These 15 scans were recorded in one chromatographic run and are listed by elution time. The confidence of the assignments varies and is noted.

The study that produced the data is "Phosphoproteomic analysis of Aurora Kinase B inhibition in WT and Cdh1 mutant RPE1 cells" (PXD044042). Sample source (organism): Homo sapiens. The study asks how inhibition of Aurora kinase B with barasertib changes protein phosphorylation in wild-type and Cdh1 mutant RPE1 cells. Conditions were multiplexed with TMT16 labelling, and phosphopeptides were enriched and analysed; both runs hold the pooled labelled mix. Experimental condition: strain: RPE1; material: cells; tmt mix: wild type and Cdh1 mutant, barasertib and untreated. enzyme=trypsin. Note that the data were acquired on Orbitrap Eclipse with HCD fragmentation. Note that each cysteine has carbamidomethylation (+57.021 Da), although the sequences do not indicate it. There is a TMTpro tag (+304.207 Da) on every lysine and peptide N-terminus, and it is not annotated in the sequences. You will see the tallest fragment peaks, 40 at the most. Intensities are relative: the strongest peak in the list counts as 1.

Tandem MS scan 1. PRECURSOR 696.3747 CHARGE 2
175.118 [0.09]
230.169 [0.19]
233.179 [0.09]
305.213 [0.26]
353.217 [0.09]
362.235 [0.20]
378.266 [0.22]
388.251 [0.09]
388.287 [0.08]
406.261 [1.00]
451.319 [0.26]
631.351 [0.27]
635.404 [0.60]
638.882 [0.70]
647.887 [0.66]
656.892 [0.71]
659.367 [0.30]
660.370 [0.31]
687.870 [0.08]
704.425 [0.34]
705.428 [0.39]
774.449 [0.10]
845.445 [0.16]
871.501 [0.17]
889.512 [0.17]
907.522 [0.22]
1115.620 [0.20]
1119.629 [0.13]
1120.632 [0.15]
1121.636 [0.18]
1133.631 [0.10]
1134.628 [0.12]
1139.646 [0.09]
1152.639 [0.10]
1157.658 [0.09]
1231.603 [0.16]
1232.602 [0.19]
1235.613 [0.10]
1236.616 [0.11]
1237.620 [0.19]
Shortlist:
* TPSS(ph)PSK, probability 0.90
Bonds covered: 3 of 6; Protein: Transforming acidic coiled-coil-containing protein 2 (TACC2, O95359); Precursor neutral mass: 1390.735 Da
Interpreted peaks: 305.213 (intact tag) | 378.266 (a1) | 406.261 (b1) | 451.319 (y1) | 635.404 (y3) | 659.367 (b4-98) | 687.870 (p-17^2) | 704.425 (y4-98)

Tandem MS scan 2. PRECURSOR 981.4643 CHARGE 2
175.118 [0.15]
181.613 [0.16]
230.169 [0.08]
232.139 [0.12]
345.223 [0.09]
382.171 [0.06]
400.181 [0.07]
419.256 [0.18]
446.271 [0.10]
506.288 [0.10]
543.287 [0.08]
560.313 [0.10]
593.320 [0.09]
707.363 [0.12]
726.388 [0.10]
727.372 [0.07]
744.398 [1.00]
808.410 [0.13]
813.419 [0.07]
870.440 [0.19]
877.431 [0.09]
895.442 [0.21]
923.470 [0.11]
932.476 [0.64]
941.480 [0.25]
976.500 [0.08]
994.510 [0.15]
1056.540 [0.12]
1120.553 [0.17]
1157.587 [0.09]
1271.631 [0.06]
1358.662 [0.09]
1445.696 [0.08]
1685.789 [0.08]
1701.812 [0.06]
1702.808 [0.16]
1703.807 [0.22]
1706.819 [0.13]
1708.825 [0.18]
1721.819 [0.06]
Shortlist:
* NSSNTSVGS(ph)PSNTIGR, probability 0.99
Bonds covered: 13 of 15; Protein: CLIP-associating protein 1 (CLASP1, Q7Z460); Precursor neutral mass: 1960.914 Da
Interpreted peaks: 175.118 (y1) | 232.139 (y2) | 345.223 (y3) | 400.181 (internal PSNT) | 419.256 (b1) | 446.271 (y4) | 506.288 (b2) | 543.287 (y5-17) | 560.313 (y5) | 593.320 (b3) | 707.363 (b4) | 726.388 (y7-18) | 727.372 (y7-17) | 744.398 (y7) | 808.410 (b5) | 813.419 (y8-98) | 870.440 (y9-98) | 877.431 (b6-18) | 895.442 (b6) | 932.476 (p-98^2) | 976.500 (b7-18) | 994.510 (b7) | 1056.540 (y11-98) | 1120.553 (b9-98) | 1157.587 (y12-98) | 1271.631 (y13-98) | 1358.662 (y14-98) | 1445.696 (y15-98)

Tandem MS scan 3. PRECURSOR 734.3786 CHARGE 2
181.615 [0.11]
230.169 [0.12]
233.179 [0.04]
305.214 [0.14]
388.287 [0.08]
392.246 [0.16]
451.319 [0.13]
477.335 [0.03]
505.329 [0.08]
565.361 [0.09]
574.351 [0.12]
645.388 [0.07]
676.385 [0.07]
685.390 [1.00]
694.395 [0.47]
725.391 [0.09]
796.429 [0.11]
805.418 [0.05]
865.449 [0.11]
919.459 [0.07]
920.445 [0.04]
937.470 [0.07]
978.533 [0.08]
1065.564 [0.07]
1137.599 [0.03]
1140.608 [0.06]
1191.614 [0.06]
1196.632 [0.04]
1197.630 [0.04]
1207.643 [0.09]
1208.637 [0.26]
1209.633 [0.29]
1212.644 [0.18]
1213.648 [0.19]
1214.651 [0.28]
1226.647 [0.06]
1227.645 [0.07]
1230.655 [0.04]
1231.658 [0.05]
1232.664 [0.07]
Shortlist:
* SLS(ph)ACNK, probability 0.99
Bonds covered: 6 of 6; Protein: Rho GTPase-activating protein 7 (DLC1, Q96QB1); Precursor neutral mass: 1466.743 Da
Interpreted peaks: 305.214 (intact tag) | 392.246 (b1) | 451.319 (y1) | 477.335 (a2) | 505.329 (b2) | 565.361 (y2) | 574.351 (b3-98) | 645.388 (b4-98) | 685.390 (p-98^2) | 725.391 (y3) | 796.429 (y4) | 805.418 (b5-98) | 865.449 (y5-98) | 919.459 (b6-98) | 978.533 (y6-98)

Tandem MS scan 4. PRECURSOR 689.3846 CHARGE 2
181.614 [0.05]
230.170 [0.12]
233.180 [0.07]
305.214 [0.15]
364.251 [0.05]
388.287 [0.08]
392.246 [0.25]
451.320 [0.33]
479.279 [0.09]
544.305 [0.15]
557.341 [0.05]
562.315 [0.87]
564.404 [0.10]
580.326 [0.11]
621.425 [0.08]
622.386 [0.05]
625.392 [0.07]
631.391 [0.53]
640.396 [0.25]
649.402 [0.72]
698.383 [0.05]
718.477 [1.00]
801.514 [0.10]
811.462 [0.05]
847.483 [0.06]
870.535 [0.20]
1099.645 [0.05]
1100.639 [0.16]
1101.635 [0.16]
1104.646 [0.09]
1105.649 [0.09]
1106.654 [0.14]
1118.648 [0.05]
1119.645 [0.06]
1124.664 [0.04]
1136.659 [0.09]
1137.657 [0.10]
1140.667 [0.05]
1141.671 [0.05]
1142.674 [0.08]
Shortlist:
* SST(ph)PGLK, probability 0.99
Bonds covered: 6 of 6; Protein: Transducin-like enhancer protein 3 (TLE3, Q04726); Precursor neutral mass: 1376.755 Da
Interpreted peaks: 305.214 (intact tag) | 364.251 (a1) | 392.246 (b1) | 451.320 (y1) | 479.279 (b2) | 562.315 (b3-98) | 564.404 (y2) | 621.425 (y3) | 640.396 (p-98^2) | 718.477 (y4) | 801.514 (y5-98)

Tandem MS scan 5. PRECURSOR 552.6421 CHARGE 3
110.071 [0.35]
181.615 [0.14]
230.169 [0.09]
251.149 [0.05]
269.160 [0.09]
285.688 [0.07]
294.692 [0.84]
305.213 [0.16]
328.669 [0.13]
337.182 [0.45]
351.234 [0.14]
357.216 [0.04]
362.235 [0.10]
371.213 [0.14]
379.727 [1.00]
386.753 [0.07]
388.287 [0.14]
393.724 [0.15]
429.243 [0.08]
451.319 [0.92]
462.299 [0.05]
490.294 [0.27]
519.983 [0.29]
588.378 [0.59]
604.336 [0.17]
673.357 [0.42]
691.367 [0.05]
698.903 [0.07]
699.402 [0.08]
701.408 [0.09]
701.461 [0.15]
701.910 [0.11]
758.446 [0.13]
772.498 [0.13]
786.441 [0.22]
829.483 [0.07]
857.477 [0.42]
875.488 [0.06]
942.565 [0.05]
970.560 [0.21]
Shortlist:
* GQNS(ph)LALHK, probability 0.99
Bonds covered: 7 of 8; Protein: Ras-related protein Ral-A (RALA, P11233); Precursor neutral mass: 1654.904 Da
Interpreted peaks: 110.071 (imm H) | 251.149 (internal LH) | 294.692 (y2^2) | 305.213 (intact tag) | 351.234 (y3^2) | 362.235 (b1) | 386.753 (y4^2) | 451.319 (y1) | 462.299 (a2) | 490.294 (b2) | 519.983 (p-98^3) | 588.378 (y2) | 604.336 (b3) | 673.357 (b4-98) | 701.461 (y3) | 772.498 (y4) | 786.441 (b5-98) | 857.477 (b6-98) | 970.560 (b7-98)

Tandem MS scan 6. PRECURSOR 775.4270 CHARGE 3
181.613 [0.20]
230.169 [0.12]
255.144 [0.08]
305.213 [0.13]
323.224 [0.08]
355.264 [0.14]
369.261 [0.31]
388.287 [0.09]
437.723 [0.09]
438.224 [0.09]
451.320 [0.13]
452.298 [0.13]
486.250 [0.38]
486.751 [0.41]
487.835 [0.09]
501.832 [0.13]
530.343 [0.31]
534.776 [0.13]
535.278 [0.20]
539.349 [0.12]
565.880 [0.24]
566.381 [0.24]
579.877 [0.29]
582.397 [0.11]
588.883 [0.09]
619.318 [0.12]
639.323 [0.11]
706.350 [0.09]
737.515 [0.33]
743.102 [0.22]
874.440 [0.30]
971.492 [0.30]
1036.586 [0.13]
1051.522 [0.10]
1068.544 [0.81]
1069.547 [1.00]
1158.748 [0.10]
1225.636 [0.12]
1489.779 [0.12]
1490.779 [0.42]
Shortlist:
* KPS(ph)VGVPPPASPSYPR, probability 0.99
Bonds covered: 6 of 15; Protein: NHS-like protein 3 (NHSL3, Q9P206); Precursor neutral mass: 2323.259 Da
Interpreted peaks: 255.144 (y2-17) | 305.213 (intact tag) | 369.261 (b1^2) | 437.723 (y8^2) | 438.224 (y8^2+i) | 452.298 (b3-98^2) | 486.250 (y9^2) | 486.751 (y9^2+i) | 501.832 (b4-98^2) | 530.343 (b5-98^2) | 534.776 (y10^2) | 579.877 (b6-98^2) | 619.318 (y5) | 706.350 (y6) | 737.515 (b1) | 874.440 (y8) | 971.492 (y9) | 1051.522 (y10-17) | 1068.544 (y10) | 1069.547 (y10+i) | 1158.748 (b6-98) | 1489.779 (y15-98)

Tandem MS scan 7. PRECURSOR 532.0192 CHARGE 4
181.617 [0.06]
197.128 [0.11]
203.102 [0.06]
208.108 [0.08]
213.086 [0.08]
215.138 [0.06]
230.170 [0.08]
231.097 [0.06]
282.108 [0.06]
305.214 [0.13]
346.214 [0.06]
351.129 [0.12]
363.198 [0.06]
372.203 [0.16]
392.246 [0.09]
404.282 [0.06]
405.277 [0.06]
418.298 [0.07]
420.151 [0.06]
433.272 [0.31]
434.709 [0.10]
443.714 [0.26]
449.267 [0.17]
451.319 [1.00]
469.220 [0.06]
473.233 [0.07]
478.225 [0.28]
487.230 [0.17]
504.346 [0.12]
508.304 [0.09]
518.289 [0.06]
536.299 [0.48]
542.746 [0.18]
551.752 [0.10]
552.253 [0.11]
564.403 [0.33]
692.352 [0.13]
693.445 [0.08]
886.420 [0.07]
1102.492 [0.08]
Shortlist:
* SGSSS(ph)PDSEITELK, probability 0.75
* SGSS(ph)SPDSEITELK, probability 0.15
* SGSSSPDS(ph)EITELK, probability 0.05
The doubt is over which residue is modified.
Protein: CTP synthase 1 (CTPS1, P17812); Precursor neutral mass: 2124.048 Da
Interpreted peaks, assuming the first: 197.128 (internal IT-18) | 203.102 (internal TE-28) | 213.086 (internal PD) | 215.138 (internal IT) | 231.097 (internal TE) | 305.214 (intact tag) | 392.246 (b1) | 449.267 (b2) | 451.319 (y1) | 508.304 (a3) | 518.289 (b3-18) | 536.299 (b3) | 564.403 (y2) | 692.352 (b5-98) | 693.445 (y3)

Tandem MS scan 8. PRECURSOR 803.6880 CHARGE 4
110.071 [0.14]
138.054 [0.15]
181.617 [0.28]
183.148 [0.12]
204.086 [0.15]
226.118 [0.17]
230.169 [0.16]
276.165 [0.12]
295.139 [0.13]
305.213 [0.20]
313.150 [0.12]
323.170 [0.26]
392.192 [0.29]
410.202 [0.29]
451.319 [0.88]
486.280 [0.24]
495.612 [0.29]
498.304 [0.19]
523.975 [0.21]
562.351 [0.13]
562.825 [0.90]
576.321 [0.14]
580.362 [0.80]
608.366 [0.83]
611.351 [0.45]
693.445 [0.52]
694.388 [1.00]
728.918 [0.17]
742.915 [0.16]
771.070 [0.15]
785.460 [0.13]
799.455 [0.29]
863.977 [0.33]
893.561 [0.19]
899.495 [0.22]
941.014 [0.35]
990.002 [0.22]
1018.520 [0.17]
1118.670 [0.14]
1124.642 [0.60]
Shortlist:
* EKEEPPS(ph)PIEATPPQSLLEK, probability 0.99
Bonds covered: 9 of 19; Protein: Lysine-specific demethylase PHF2 (PHF2, O75151); Precursor neutral mass: 3210.723 Da
Interpreted peaks: 226.118 (internal PQ) | 295.139 (internal PQS-18) | 305.213 (intact tag) | 313.150 (internal PQS) | 323.170 (internal PPQ) | 410.202 (internal PPQS) | 451.319 (y1) | 498.304 (b3^2) | 562.351 (y2-18) | 562.825 (b4^2) | 580.362 (y2) | 608.366 (y8^2) | 611.351 (b5^2) | 693.445 (y3) | 694.388 (b7-98^2) | 742.915 (b8-98^2) | 799.455 (b9-98^2) | 863.977 (b10-98^2) | 893.561 (y5) | 899.495 (b11-98^2) | 990.002 (b12-18^2) | 1118.670 (y7) | 1124.642 (b4)

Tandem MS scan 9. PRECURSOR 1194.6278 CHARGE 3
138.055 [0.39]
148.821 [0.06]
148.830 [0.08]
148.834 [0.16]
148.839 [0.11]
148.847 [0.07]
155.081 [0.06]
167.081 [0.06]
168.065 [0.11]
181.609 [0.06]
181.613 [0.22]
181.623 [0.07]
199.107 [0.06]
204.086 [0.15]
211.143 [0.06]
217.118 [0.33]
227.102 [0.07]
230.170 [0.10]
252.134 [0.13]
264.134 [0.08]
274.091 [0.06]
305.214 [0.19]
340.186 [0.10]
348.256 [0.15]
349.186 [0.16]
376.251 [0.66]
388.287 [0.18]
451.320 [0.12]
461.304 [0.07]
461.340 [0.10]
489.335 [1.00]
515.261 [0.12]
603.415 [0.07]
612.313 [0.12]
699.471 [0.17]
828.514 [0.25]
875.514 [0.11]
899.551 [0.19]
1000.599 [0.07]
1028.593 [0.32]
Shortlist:
* ALPLEAEPPPGPPS(ph)PSVTTEGQAVKPEPT, probability 0.50
* ALPLEAEPPPGPPSPS(ph)VTTEGQAVKPEPT, probability 0.15
* ALPLEAEPPPGPPSPSVTT(ph)EGQAVKPEPT, probability 0.10
* ALPLEAEPPPGPPSPSVT(ph)TEGQAVKPEPT, probability 0.10
The doubt is over which residue is modified.
Protein: Zinc finger protein 276 (ZNF276, Q8N554); Precursor neutral mass: 3580.862 Da
Interpreted peaks, assuming the first: 155.081 (internal PG) | 199.107 (y2-18) | 211.143 (internal LP) | 217.118 (y2) | 227.102 (internal EP) | 252.134 (internal PPG) | 305.214 (intact tag) | 340.186 (internal PLE) | 348.256 (a1) | 349.186 (internal PPPG) | 376.251 (b1) | 461.340 (a2) | 489.335 (b2) | 603.415 (internal AVK) | 699.471 (b4) | 828.514 (b5) | 875.514 (y5) | 899.551 (b6) | 1000.599 (a7) | 1028.593 (b7)

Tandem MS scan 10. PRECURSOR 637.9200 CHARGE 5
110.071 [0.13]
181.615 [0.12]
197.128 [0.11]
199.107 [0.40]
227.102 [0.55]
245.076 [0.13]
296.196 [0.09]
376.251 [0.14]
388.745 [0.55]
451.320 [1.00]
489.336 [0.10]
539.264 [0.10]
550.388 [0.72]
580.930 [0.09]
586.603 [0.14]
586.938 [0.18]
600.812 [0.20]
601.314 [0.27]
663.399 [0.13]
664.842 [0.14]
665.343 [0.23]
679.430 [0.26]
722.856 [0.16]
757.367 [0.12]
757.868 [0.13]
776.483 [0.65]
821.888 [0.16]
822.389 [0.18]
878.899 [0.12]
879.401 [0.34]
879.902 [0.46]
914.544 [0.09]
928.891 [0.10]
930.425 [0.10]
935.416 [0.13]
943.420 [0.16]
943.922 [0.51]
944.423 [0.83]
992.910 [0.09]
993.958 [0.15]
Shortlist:
* ALSSLHGDDQDS(ph)EDEVLTIPEVK, probability 0.95
Bonds covered: 10 of 22; Protein: Cation-independent mannose-6-phosphate receptor (IGF2R, P11717); Precursor neutral mass: 3184.564 Da
Interpreted peaks: 110.071 (imm H) | 199.107 (internal PE-28) | 227.102 (internal PE) | 245.076 (internal ED) | 376.251 (b1) | 388.745 (y4^2) | 451.320 (y1) | 489.336 (b2) | 550.388 (y2) | 600.812 (b9^2) | 601.314 (b9^2+i) | 663.399 (b4) | 664.842 (b10^2) | 665.343 (b10^2+i) | 679.430 (y3) | 776.483 (b5) | 878.899 (b14-98^2) | 943.420 (b15-98^2)

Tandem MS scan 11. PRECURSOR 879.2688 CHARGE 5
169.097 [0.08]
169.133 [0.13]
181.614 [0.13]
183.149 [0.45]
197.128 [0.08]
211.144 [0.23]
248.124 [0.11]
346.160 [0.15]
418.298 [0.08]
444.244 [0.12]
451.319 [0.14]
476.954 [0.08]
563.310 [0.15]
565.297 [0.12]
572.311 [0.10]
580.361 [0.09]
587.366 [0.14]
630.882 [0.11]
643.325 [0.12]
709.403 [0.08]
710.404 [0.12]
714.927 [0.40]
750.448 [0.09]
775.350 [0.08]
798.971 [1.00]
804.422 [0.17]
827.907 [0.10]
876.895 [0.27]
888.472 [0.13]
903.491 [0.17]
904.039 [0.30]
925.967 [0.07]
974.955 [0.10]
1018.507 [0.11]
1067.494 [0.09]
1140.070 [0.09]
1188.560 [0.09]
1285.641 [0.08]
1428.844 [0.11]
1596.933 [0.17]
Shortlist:
* GSNPLDGRDS(ph)PSAGGPVGQLEPIPIPAPASPGTRPTLK, probability 0.90
Bonds covered: 13 of 37; Protein: Rho guanine nucleotide exchange factor 17 (ARHGEF17, Q96PE2); Precursor neutral mass: 4391.308 Da
Interpreted peaks: 169.097 (internal PA) | 169.133 (internal PV-28) | 183.149 (internal PL-28) | 197.128 (internal PV) | 211.144 (internal PL) | 451.319 (y1) | 476.954 (y11^3) | 563.310 (b3) | 587.366 (y8^2) | 630.882 (y9^2) | 714.927 (y11^2) | 750.448 (y12^2) | 775.350 (b12-18^2) | 798.971 (y13^2) | 827.907 (b15-98^2) | 876.895 (b15^2) | 888.472 (b6) | 904.039 (y15^2) | 925.967 (b17-98^2) | 974.955 (b17^2) | 1018.507 (b19-98^2) | 1067.494 (b19^2) | 1188.560 (b21^2) | 1285.641 (b10-98) | 1428.844 (y11) | 1596.933 (y13)

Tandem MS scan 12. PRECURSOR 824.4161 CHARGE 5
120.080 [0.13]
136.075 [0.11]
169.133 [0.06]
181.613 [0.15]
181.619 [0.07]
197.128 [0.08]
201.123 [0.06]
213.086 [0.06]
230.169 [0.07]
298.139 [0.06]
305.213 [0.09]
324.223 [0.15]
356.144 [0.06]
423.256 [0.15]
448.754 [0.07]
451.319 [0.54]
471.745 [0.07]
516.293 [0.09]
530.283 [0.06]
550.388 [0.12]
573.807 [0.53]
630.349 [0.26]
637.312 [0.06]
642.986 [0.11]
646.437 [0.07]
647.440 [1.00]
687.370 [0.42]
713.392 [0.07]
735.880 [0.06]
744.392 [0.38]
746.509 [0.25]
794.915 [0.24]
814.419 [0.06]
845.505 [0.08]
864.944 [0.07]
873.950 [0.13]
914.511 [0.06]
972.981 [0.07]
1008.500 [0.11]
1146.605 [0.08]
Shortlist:
* RAEQIEDINNTGTES(ph)ASEEGDDSLLITVVPVK, probability 0.55
* RAEQIEDINNTGT(ph)ESASEEGDDSLLITVVPVK, probability 0.20
The doubt is over which residue is modified.
Precursor neutral mass: 4117.044 Da
Interpreted peaks, assuming the first: 169.133 (internal VP-28) | 197.128 (internal VP) | 201.123 (internal SL) | 305.213 (intact tag) | 324.223 (y3^2) | 451.319 (y1) | 516.293 (b6^2) | 550.388 (y2) | 573.807 (b7^2) | 630.349 (b8^2) | 647.440 (y3) | 687.370 (b9^2) | 735.880 (b10-17^2) | 744.392 (b10^2) | 746.509 (y4) | 794.915 (b11^2) | 814.419 (b12-18^2) | 864.944 (b13-18^2) | 873.950 (b13^2) | 972.981 (b15-98^2) | 1008.500 (b16-98^2) | 1146.605 (b7)

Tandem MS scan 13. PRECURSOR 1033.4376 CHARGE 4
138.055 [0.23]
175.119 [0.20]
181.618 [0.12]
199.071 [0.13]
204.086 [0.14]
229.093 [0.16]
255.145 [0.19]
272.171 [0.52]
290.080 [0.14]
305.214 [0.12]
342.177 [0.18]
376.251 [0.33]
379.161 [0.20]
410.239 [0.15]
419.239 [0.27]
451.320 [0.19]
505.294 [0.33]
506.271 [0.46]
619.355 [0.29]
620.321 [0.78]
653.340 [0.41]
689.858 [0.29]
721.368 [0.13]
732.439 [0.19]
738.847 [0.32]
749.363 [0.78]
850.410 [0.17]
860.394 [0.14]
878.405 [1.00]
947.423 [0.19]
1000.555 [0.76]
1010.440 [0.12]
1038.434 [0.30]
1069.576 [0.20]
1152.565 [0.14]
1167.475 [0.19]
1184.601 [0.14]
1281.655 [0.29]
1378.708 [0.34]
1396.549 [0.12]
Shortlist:
* AEDEECENDGVGGNLLCS(ph)YGTPPDS(ph)PGNLLSFPR, probability 0.45
* AEDEECENDGVGGNLLCSYGT(ph)PPDS(ph)PGNLLSFPR, probability 0.35
* AEDEECENDGVGGNLLCSY(ph)GTPPDS(ph)PGNLLSFPR, probability 0.15
The doubt is over which residue is modified.
Protein: Phosphatidylinositol 5-phosphate 4-kinase type-2 beta (PIP4K2B, P78356); Precursor neutral mass: 4129.721 Da
Interpreted peaks, assuming the first: 175.119 (y1) | 229.093 (internal GGN) | 255.145 (y2-17) | 272.171 (y2) | 290.080 (internal EC) | 305.214 (intact tag) | 342.177 (internal GGNL) | 376.251 (b1) | 419.239 (y3) | 505.294 (b2) | 506.271 (y4) | 619.355 (y5) | 620.321 (b3) | 689.858 (y13-98^2) | 721.368 (a4) | 732.439 (y6) | 738.847 (y13^2) | 749.363 (b4) | 850.410 (a5) | 860.394 (b5-18) | 878.405 (b5) | 1000.555 (y9) | 1010.440 (a6) | 1038.434 (b6) | 1069.576 (y10-98) | 1167.475 (b7) | 1184.601 (y11-98) | 1281.655 (y12-98) | 1378.708 (y13-98) | 1396.549 (b9)

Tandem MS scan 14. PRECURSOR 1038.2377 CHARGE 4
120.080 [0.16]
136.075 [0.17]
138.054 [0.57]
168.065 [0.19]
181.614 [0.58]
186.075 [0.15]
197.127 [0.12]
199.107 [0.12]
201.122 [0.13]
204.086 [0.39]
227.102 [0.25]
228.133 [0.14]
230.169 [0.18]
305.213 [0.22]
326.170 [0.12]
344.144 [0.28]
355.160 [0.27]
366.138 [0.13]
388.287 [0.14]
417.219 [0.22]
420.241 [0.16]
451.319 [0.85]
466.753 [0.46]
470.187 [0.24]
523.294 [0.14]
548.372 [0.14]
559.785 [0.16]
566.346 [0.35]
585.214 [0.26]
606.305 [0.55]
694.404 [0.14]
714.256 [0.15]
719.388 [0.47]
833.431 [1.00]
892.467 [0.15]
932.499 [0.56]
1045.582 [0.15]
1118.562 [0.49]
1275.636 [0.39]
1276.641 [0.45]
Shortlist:
* DGELNVLDDILTEVPEQDDELYNPES(ph)EQDK, probability 0.90
Bonds covered: 10 of 29; Protein: YTH domain-containing protein 1 (YTHDC1, Q96MU7); Precursor neutral mass: 4148.922 Da
Interpreted peaks: 136.075 (imm Y) | 197.127 (internal VP) | 199.107 (internal PE-28) | 227.102 (internal PE) | 228.133 (internal LN) | 305.213 (intact tag) | 326.170 (internal EVP) | 344.144 (internal LDD) | 355.160 (internal PEQ) | 420.241 (b1) | 451.319 (y1) | 470.187 (internal PEQD) | 559.785 (y7-98^2) | 566.346 (y2) | 585.214 (internal PEQDD) | 606.305 (b3) | 694.404 (y3) | 714.256 (internal PEQDDE) | 719.388 (b4) | 833.431 (b5) | 892.467 (y5-98) | 932.499 (b6) | 1045.582 (b7) | 1118.562 (y7-98) | 1275.636 (b9) | 1276.641 (b9+i)

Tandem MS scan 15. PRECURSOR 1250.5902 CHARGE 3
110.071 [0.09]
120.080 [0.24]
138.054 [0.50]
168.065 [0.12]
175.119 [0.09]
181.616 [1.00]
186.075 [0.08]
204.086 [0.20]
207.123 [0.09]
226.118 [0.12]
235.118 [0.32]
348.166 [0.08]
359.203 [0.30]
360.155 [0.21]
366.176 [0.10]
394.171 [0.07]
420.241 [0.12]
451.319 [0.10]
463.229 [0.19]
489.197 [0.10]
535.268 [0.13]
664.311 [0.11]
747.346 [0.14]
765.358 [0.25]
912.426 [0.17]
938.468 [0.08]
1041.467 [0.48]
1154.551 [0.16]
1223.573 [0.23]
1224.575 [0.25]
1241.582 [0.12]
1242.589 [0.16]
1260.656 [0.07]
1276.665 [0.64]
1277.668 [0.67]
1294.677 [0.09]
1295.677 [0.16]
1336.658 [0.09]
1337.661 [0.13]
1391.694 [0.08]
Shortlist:
* DDETFEISIPFDEAPHLDPQIFYSLS(ph)PSR, probability 0.70
* DDETFEISIPFDEAPHLDPQIFYS(ph)LSPSR, probability 0.20
The doubt is over which residue is modified.
Protein: Coiled-coil domain-containing protein 106 (CCDC106, Q9BWC9); Precursor neutral mass: 3748.749 Da
Interpreted peaks, assuming the first: 110.071 (imm H) | 120.080 (imm F) | 175.119 (y1) | 207.123 (internal PH-28) | 226.118 (internal PQ) | 235.118 (internal PH) | 359.203 (y3) | 360.155 (internal PFD) | 366.176 (internal HLD) | 420.241 (b1) | 463.229 (internal PHLD) | 489.197 (internal PFDE) | 535.268 (b2) | 664.311 (b3) | 747.346 (b4-18) | 765.358 (b4) | 912.426 (b5) | 938.468 (y8-98) | 1041.467 (b6) | 1154.551 (b7) | 1223.573 (b8-18) | 1224.575 (b8-18+i) | 1241.582 (b8) | 1242.589 (b8+i) | 1276.665 (y11-98) | 1277.668 (y11-98+i) | 1336.658 (b9-18) | 1337.661 (b9-18+i) | 1391.694 (y12-98)